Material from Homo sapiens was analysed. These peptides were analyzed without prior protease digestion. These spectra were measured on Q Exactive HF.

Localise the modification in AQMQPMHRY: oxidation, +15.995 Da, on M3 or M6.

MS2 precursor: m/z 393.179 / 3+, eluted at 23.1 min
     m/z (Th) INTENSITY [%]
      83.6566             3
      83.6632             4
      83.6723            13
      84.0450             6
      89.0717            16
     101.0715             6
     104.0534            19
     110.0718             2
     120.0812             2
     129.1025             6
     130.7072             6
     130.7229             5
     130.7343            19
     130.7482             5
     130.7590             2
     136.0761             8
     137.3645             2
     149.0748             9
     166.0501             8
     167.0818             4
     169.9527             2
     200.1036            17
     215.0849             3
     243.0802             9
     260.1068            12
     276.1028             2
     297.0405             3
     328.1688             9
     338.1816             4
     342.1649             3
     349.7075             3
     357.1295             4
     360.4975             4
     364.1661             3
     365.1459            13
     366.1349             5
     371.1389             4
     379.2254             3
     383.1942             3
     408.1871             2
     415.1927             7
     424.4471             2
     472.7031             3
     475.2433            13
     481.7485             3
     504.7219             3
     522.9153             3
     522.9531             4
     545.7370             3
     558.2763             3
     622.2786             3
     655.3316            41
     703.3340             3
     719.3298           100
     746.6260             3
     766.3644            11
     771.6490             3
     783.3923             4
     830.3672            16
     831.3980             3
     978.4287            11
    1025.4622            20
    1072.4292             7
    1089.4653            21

Site: M6. Peptide: AQMQPM[+15.9949]HRY. Evidence: y4 at 622.2786 and y5 at 719.3298. Fits M6. Does not fit M3.

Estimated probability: 99%
Explained peaks: 338.1816 y2, 475.2433 y3, 622.2786 y4, 719.3298 y5, 978.4287 y7, 200.1036 b2, 558.2763 y4-CH4SO, 655.3316 y5-CH4SO, 783.3923 y6-CH4SO, 830.3672 y6-NH3, 1089.4653 y8-NH3, 84.0450 Imm-Q-NH3, 101.0715 Imm-Q, 104.0534 Imm-M, 110.0718 Imm-H, 136.0761 Imm-Y